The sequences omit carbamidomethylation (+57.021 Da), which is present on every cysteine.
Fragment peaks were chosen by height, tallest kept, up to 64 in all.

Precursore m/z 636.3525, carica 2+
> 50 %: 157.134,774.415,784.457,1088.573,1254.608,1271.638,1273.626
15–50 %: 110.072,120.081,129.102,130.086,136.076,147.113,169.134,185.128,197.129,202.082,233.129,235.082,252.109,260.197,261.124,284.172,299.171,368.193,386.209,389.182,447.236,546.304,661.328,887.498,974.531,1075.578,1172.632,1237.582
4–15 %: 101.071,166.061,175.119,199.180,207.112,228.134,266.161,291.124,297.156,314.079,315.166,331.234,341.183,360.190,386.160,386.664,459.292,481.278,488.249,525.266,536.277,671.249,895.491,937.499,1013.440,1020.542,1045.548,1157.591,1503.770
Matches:
- VPYQPIDAQLK - 99%
Formula: C59H94N14O17
Monoisotopic mass: 1270.6921 Da
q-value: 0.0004
Precursor neutral mass: 1270.690 Da
Identified fragments:
- Q immonium, 101.071
- y1-H2O+, 129.102
- y1-NH3+, 130.086
- Y immonium, 136.076
- y1+, 147.113
- a2+, 169.134
- b2+, 197.129
- y2+, 260.197
- b3+, 360.190
- internal-PYQ, 389.182
- y4+, 459.292
- b4+, 488.249
- internal-PIDAQ, 525.266
- y7+, 784.457
- y8-NH3+, 895.491
- y9+, 1075.578
- y10+, 1172.632

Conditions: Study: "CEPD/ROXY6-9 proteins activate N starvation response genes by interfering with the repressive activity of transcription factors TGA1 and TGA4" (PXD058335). The analysed material came from Arabidopsis thaliana. Recorded for this sample: strain: Col-0; material: root; treatment: biotin 150 µM, 1 h; extract: streptavidin pull-down of biotinylated proteins. Cleaved with trypsin. The peptides were measured on Q Exactive HF. Fragments with a clear isotope pattern were recalculated as singly charged ions.